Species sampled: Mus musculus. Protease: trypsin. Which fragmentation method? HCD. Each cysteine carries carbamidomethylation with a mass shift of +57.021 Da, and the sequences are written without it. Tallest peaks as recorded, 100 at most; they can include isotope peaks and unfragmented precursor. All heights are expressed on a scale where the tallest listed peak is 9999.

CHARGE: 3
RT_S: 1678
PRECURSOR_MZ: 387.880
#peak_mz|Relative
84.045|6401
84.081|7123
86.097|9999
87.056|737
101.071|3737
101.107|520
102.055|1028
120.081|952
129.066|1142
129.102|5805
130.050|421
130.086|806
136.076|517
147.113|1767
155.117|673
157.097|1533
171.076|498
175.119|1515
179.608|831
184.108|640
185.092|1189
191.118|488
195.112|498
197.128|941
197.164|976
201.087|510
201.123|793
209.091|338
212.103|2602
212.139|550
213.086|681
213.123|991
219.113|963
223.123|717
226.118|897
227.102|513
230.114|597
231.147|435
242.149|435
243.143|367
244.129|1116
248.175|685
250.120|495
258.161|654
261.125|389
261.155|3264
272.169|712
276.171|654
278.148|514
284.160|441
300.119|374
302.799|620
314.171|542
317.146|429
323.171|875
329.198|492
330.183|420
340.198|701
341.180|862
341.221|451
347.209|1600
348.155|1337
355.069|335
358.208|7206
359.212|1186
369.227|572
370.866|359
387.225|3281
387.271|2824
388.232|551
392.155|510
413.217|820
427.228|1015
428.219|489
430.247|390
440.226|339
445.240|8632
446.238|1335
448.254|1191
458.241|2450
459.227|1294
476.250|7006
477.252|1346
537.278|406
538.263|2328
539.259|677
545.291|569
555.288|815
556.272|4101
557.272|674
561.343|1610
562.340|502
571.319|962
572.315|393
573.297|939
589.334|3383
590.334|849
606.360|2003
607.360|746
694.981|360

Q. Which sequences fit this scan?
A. KFAELQSPNK (confidence 0.99)

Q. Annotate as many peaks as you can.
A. 84.045 = imm E-18; 84.081 = imm K-17; 86.097 = imm L/I; 87.056 = imm N; 101.071 = imm Q; 101.107 = a1; 102.055 = imm E; 120.081 = imm F; 129.102 = y1-18; 130.086 = y1-17; 147.113 = y1; 157.097 = internal-SP-28; 179.608 = y3^2; 184.108 = internal-PN-28; 185.092 = internal-SP; 191.118 = internal-FA-28; 201.087 = internal-AE; 212.103 = internal-PN; 219.113 = internal-FA; 223.123 = y4^2; 230.114 = b4-17^2; 242.149 = internal-LQ; 243.143 = y2-18; 244.129 = y2-17; 248.175 = a2; 258.161 = b2-18; 261.155 = y2; 276.171 = b2; 278.148 = y5-18^2; 314.171 = internal-AEL; 329.198 = b3-18; 330.183 = b3-17; 340.198 = y3-18; 341.180 = y3-17; 347.209 = b3; 348.155 = internal-FAE; 358.208 = y3; 359.212 = y3 13C; 427.228 = y4-18; 445.240 = y4; 448.254 = a4; 458.241 = b4-18; 459.227 = b4-17; 476.250 = b4; 477.252 = b4 13C; 555.288 = y5-18; 556.272 = y5-17; 557.272 = y5-17 13C; 561.343 = a5; 571.319 = b5-18; 573.297 = y5; 589.334 = b5; 590.334 = b5 13C

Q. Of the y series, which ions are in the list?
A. y1, y2, y3, y4 and y5.